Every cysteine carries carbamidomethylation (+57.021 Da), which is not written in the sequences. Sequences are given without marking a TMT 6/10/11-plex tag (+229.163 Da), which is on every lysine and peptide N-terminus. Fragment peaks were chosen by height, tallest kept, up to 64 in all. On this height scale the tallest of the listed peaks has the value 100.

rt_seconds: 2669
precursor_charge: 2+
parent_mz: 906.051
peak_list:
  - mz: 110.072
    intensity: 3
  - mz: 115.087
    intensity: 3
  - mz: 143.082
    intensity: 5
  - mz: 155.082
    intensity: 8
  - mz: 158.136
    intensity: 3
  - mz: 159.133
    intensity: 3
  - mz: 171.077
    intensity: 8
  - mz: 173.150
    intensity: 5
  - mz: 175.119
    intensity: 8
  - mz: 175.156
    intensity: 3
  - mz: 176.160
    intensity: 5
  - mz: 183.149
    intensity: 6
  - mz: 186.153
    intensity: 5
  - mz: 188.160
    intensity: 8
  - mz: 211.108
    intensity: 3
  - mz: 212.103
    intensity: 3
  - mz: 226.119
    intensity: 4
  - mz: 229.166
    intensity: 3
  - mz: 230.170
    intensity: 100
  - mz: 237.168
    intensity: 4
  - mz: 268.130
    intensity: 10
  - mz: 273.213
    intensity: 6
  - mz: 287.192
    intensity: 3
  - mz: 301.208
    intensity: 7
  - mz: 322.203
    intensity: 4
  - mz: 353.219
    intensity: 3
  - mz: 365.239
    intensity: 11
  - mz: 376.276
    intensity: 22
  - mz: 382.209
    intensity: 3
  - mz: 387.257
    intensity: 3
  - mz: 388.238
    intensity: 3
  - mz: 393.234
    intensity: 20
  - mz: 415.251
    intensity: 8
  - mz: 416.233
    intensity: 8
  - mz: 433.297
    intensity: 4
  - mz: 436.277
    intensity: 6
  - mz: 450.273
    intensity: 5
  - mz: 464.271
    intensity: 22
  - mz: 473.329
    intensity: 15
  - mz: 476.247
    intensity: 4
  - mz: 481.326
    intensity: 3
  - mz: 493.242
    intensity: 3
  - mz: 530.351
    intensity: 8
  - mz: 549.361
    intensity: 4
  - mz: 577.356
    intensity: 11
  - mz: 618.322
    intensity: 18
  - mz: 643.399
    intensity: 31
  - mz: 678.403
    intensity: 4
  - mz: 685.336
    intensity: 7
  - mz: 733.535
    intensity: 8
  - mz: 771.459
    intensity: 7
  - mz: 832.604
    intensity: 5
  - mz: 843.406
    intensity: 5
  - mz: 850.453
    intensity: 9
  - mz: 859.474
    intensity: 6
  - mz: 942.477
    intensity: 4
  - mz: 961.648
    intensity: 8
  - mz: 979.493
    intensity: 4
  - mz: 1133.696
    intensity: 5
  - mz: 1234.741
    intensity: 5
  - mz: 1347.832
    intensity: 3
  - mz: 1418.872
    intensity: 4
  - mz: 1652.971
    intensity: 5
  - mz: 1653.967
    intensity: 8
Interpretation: YALTGDEVKK
Confidence: 0.99
Runners-up: -
Modifications: only the fixed ones | Molecular formula: C74[13C]12H142N15[15N]3O23 | Share of listed intensity explained: 47% | Cleavages seen: 8 of 9 | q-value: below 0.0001 | Measured neutral mass: 1810.087 Da
Assignments:
m/z 230.170: intact tag
m/z 464.271: b2
m/z 376.276: y1
m/z 393.234: b1
m/z 577.356: b3
m/z 365.239: a1
m/z 850.453: b6
m/z 961.648: y4
m/z 733.535: y2
m/z 436.277: a2
m/z 1133.696: y6
m/z 832.604: y3
m/z 1234.741: y7
m/z 979.493: b7
m/z 678.403: b4
m/z 1418.872: y9
m/z 549.361: a3
m/z 1347.832: y8

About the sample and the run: This one is from Mus musculus. Digestion: trypsin. Instrument | Q Exactive HF.